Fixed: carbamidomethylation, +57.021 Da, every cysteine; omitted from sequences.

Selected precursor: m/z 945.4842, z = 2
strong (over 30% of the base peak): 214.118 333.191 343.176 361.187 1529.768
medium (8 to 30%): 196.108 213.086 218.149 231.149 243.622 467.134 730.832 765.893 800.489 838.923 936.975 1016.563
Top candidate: [Formyl]-GKFPDATETDLQELVAK (very low)
Observed mass: 1888.954 Da
Fragment annotation: 196.108 b2-H2O, 213.086 int PD, 214.118 b2, 218.149 y2, 333.191 a3, 343.176 b3-H2O, 361.187 b3, 730.832 b13^2+, 800.489 y7, 838.923 y15^2+, 1016.563 y9, 1529.768 y14

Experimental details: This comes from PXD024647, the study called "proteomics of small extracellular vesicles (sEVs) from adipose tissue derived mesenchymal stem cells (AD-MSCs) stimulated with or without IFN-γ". The sample derives from Homo sapiens. Sample conditions: strain: adipose tissue-derived mesenchymal stem cells (passage 4); material: small extracellular vesicles from culture supernatant; treatment: none (control); medium: serum-free advanced DMEM with GlutaMAX; time: 48 h conditioning; extract: ultracentrifugation-enriched small extracellular vesicles, tryptic digest. Digest: trypsin. Instrument for these spectra: Q Exactive HF.